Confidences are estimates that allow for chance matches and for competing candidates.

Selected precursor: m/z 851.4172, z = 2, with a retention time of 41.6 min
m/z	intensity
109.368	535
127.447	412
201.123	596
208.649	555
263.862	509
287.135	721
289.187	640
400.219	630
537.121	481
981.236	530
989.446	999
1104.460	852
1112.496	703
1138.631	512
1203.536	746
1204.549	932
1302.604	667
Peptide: ISAQVVDYYKEAC(cam)R
How sure: good, 90%
PTMs: carbamidomethylation on C13; Theoretical neutral mass: 1700.8192 Da; Share of listed intensity explained: 56%; Backbone bonds with an ion: 5 of 13; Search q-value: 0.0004; Taxon: Homo sapiens
Peak annotations:
ion	m/z
b2	201.123
int. SAQ	287.135
b4	400.219
y7	989.446
y8	1104.460
y9	1203.536
y9 13C	1204.549
y10	1302.604

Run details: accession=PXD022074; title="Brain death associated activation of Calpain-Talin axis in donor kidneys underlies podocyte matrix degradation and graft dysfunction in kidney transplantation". The biological source of the sample is Homo sapiens. Recorded for this sample: run type: fraction series; material: kidney cortex biopsy, pooled; fraction: gel slice 05. Peptides were generated by digestion with trypsin. The spectra were recorded on Q Exactive HF.